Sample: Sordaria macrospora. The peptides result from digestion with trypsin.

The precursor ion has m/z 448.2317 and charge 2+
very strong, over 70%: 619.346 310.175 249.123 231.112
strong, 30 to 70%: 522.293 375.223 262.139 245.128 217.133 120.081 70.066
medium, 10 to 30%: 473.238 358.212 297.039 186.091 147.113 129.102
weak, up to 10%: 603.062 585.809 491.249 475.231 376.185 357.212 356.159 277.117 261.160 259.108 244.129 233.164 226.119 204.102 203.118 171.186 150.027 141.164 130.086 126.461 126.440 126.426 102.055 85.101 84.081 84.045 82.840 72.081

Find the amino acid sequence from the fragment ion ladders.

For precursor m/z 448.2317 and charge 2+: neutral mass 894.449 Da.

y ions: C-terminus first, starting mass water plus a proton (19.018):
y1 147.113: +128.095 = K
y2 262.139: +115.026 = D
y3 375.223: +113.084 = L/I
y4 522.293: +147.070 = F
y5 619.346: +97.053 = P
Taking the last y ion from MH+ leaves 276.11 = tentatively E + F, order unknown

These steps get as far as (276.11 Da)PFLDK, leaving the gaps open. Leu and Ile weigh the same, so both are written L.

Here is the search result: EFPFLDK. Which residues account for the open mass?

EF weighs 276.111, for the gap of 276.11.
Calculated mass 894.449 Da; observed 894.449 Da.

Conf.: 0.99
Peak identities:
70.066 imm(P)
84.045 imm(E-H2O)
84.081 imm(K-NH3)
102.055 a1
120.081 imm(F)
129.102 y1-H2O
130.086 y1-NH3
147.113 y1
217.133 int(FP-CO)
233.164 int(FL-CO)
244.129 y2-H2O
245.128 int(FP)
249.123 a2
259.108 b2-H2O
261.160 int(FL)
262.139 y2
277.117 b2
310.175 y5++
356.159 b3-H2O
357.212 y3-H2O
358.212 int(PFL)
375.223 y3
376.185 int(FLD)
473.238 int(PFLD)
522.293 y4
619.346 y5